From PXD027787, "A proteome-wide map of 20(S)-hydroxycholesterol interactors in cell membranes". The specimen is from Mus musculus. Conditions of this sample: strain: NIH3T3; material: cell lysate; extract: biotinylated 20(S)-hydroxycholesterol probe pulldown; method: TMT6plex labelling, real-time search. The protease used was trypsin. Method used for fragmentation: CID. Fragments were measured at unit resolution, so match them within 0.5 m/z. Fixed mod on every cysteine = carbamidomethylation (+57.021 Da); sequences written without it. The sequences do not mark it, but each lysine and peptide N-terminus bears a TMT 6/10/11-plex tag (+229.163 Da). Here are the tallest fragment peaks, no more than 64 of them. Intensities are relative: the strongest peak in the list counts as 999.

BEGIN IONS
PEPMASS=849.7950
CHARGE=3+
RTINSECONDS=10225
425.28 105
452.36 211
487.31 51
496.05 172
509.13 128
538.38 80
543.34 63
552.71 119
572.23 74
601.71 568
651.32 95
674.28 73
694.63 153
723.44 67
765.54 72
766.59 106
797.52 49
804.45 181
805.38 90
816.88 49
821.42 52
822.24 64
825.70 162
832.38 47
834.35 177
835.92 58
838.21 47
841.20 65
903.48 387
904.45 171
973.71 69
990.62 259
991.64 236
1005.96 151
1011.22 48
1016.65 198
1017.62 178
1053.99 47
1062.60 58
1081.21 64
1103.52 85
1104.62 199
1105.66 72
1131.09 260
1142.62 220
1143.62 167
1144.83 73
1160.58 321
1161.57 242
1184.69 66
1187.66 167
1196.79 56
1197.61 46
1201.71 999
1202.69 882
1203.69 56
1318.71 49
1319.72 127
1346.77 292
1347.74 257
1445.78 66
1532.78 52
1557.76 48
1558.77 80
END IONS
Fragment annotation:
ion	m/z
y3	425.28
b6^2	452.36
y8^2	496.05
y4	538.38
y10^2	601.71
y5	651.32
y11^2	694.63
y6	765.54
y13^2	766.59
b5	804.45
b5 13C	805.38
b6	903.48
b6 13C	904.45
y8	990.62
b16^2	1005.96
b7	1016.65
b8	1103.52
y9	1104.62
y9 13C	1105.66
b18^2	1131.09
b9-18	1142.62
b9	1160.58
b9 13C	1161.57
y10-17	1184.69
y10	1201.71
y10 13C	1202.69
b10	1346.77
b10 13C	1347.74
b12	1557.76
Proposed peptide: QVSMEVISGWPNPQNLLHIR (very strong, 99%)
Molecular formula: C111[13C]4H184N31[15N]O31S; Calculated monoisotopic mass: 2546.3631 Da; Precursor error: +0.0 ppm; Intensity explained: 70%; Source protein: Glycosylated lysosomal membrane protein (Glmp, Q9JHJ3); Protein's organism: Mus musculus